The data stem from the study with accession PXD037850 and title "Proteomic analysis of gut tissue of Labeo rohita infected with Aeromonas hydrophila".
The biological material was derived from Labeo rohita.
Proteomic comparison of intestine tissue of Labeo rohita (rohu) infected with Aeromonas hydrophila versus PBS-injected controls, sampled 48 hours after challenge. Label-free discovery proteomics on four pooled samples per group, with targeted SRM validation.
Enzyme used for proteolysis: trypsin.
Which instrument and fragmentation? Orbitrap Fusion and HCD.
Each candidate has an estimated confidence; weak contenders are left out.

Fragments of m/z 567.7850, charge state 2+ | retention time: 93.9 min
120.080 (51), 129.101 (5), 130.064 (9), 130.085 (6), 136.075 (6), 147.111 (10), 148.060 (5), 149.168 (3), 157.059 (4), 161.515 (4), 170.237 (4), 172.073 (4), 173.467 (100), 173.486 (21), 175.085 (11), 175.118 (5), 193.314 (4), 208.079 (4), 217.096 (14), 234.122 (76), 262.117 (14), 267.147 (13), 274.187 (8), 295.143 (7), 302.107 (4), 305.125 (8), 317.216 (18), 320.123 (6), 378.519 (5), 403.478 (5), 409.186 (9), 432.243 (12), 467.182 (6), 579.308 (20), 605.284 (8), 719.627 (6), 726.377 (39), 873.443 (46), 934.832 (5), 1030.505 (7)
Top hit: NFFFFDGLK - 99%
PTMs: none; Theoretical neutral mass: 1133.5546 Da; Error: +0.8 ppm; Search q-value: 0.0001; Measured neutral mass: 1133.555 Da; Stretches of unproven order: N1-F2, G7-L8
Peak identities:
* 147.111 = y1
* 317.216 = y3
* 432.243 = y4
* 579.308 = y5
* 726.377 = y6
* 873.443 = y7
* 262.117 = b2
* 409.186 = b3
* 129.101 = y1-18
* 130.085 = y1-17
* 234.122 = a2
* 267.147 = internal FF-28
* 295.143 = internal FF
* 320.123 = internal FDG
* 120.080 = Imm-F